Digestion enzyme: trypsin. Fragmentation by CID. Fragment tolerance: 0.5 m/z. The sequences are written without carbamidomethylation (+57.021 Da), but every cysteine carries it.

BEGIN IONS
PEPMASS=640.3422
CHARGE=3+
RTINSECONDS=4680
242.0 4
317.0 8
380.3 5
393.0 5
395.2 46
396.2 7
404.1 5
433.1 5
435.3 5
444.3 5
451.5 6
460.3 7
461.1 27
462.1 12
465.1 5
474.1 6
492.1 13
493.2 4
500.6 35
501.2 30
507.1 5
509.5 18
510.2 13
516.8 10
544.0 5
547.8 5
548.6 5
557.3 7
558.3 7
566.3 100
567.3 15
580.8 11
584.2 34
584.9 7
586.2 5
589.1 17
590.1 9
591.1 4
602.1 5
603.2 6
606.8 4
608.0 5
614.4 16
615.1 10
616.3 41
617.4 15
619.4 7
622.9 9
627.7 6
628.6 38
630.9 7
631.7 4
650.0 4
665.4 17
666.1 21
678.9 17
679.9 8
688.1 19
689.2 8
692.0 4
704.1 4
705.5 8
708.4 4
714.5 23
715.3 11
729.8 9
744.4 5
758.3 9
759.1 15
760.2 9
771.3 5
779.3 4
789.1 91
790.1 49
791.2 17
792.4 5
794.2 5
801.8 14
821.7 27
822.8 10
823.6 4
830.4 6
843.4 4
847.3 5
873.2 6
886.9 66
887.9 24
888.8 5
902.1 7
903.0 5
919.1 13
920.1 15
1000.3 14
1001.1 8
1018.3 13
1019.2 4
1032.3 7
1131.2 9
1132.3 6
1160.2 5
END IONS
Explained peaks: y3 317.0; y4 404.1; y5 461.1; y10++ 500.6; b9++ 516.8; y11++ 557.3; b10++ 580.8; y6 589.1; y6 13C 590.1; b5-H2O 602.1; b11++ 616.3; b12++ 666.1; y7 688.1; y7 13C 689.2; b13++ 729.8; b14++ 758.3; y8 759.1; y8 13C 760.2; b15++ 801.8; b17++ 886.9; b8 919.1; y10 1000.3; y10 13C 1001.1; b9 1032.3
Candidate peptides:
* IYDLDEGILQAVQGSGIK, high, 99%
Chemical formula: C85H139N21O29 | Calculated mass: 1918.0048 Da | Error: +0.0 ppm | Intensity explained: 29% | Backbone bonds with an ion: 10 of 17 | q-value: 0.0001 | Residues the ladder does not order: I1-G7, G16-I17